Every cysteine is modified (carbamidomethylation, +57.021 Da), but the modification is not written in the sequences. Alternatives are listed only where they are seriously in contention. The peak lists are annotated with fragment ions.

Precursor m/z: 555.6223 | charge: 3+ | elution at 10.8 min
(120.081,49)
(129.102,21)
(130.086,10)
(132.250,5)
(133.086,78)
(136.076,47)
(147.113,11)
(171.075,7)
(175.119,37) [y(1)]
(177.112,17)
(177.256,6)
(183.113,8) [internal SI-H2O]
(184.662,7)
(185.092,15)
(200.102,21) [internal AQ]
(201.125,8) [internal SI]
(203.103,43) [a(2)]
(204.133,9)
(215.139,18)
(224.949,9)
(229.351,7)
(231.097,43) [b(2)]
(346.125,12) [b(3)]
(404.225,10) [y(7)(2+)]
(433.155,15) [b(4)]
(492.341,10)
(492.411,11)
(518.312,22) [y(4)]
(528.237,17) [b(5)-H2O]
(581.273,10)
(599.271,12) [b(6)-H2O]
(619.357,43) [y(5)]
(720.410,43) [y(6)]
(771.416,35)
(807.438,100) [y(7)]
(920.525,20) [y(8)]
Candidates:
- TEDSIAQISTTMLVR, probability 99%
Mods: none | Formula: C69H121N19O26S | Calculated monoisotopic mass: 1663.8451 Da | Intensity explained: 54% | Cleavages seen: 9 of 14 | Residues the ladder does not order: T1-E2, I5-Q7, M12-V14

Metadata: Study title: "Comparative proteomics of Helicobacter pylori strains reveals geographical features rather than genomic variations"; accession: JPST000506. Sample details: organism: Helicobacter pylori. Digestion protease: trypsin.